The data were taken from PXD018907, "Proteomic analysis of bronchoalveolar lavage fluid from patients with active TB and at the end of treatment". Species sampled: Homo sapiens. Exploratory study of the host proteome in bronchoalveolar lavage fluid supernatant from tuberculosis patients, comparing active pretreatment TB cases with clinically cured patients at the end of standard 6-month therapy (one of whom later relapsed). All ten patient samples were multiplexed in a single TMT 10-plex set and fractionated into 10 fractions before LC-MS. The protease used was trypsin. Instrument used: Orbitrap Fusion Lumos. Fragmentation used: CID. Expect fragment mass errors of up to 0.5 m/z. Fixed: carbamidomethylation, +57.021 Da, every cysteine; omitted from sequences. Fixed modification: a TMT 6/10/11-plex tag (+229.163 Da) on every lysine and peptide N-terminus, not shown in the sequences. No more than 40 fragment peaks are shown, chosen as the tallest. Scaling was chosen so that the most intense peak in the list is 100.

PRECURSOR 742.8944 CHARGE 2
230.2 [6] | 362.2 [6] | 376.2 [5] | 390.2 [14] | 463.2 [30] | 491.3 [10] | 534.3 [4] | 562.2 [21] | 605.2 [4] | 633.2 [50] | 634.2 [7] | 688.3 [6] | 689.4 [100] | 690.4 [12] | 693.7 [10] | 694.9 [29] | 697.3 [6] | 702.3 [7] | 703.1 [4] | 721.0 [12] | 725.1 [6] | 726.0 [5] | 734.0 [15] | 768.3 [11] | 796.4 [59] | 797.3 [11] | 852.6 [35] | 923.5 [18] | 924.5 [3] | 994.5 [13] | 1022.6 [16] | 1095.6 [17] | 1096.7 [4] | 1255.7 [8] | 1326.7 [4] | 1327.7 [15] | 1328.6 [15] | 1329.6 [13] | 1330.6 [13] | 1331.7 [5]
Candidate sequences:
1. CTAAYPESK [very high]
Modified residues: only the fixed ones
Elemental formula: C59[13C]8H107N13[15N]2O20S
Calculated mass: 1483.7747 Da
Error: -0.3 ppm
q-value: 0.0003
Source protein: Immunoglobulin heavy constant alpha 1 (IGHA1, P01876)
Location: 204-212
Peak identities:
362.2 a1
376.2 y1
390.2 b1
463.2 y2 or a2
491.3 b2
534.3 a3
562.2 b3
605.2 a4
633.2 b4
634.2 b4 isotope
689.4 y4
690.4 y4 isotope
734.0 precursor-H2O(2+)
768.3 a5
796.4 b5
797.3 b5 isotope
852.6 y5
923.5 y6
924.5 y6 isotope
994.5 y7
1022.6 b7
1095.6 y8
1096.7 y8 isotope